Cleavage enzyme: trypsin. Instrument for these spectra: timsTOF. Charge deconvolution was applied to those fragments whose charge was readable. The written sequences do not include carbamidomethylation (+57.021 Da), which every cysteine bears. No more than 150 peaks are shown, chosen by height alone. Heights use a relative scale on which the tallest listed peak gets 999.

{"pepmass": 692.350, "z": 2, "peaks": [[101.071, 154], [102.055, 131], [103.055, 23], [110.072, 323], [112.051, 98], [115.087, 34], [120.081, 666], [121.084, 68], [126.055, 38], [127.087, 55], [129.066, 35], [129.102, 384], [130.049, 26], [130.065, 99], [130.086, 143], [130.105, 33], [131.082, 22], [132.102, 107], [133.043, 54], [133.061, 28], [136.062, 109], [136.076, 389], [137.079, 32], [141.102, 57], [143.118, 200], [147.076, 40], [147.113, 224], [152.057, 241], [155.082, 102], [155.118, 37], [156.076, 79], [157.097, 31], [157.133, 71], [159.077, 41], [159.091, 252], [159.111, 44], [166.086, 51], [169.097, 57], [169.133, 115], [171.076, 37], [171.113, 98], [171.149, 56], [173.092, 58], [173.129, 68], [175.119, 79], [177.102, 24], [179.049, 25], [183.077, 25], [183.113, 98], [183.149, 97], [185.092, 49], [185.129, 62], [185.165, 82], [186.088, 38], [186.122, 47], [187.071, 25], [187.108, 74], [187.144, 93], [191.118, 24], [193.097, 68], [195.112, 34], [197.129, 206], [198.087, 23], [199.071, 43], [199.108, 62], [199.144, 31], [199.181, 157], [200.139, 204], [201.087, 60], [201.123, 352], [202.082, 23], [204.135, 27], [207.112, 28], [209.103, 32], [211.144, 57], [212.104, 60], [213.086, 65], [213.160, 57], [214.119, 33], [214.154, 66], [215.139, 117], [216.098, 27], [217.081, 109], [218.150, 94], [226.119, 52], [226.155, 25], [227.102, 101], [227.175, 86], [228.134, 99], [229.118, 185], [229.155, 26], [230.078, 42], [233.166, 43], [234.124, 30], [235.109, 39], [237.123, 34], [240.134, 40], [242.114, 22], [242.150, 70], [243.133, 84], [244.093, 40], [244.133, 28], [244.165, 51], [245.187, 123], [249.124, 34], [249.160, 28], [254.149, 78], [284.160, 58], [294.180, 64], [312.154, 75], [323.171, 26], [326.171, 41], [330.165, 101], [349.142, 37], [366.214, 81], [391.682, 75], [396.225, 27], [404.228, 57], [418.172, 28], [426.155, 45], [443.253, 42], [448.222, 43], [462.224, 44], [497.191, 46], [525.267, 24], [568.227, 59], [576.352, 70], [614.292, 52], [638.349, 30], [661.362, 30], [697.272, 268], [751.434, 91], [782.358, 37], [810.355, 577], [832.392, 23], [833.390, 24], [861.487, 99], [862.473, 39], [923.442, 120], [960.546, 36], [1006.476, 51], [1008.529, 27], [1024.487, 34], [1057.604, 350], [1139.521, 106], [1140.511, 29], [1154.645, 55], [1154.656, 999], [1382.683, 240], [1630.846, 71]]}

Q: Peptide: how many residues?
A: Its length is 12 residues.

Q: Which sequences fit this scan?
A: CQHAAEIITDLL (near certain)

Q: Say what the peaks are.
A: immonium Q at 101.071 | immonium E at 102.055 | immonium H at 110.072 | y(1) at 132.102 | a(1) at 133.043 | y(2)-H2O at 227.175 | y(2) at 245.187 | b(6)++ at 349.142 | b(3) at 426.155 | y(4)-H2O at 443.253 | b(8)++ at 462.224 | b(4) at 497.191 | b(5) at 568.227 | b(6) at 697.272 | a(7) at 782.358 | b(7) at 810.355 | b(8) at 923.442 | b(9)-H2O at 1006.476 | b(9) at 1024.487 | b(10) at 1139.521

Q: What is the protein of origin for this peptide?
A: Far upstream element-binding protein 1 (Fubp1, Q91WJ8), residues 328 to 339.

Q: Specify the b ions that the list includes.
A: b3, b4, b5, b6, b7, b8, b9 and b10.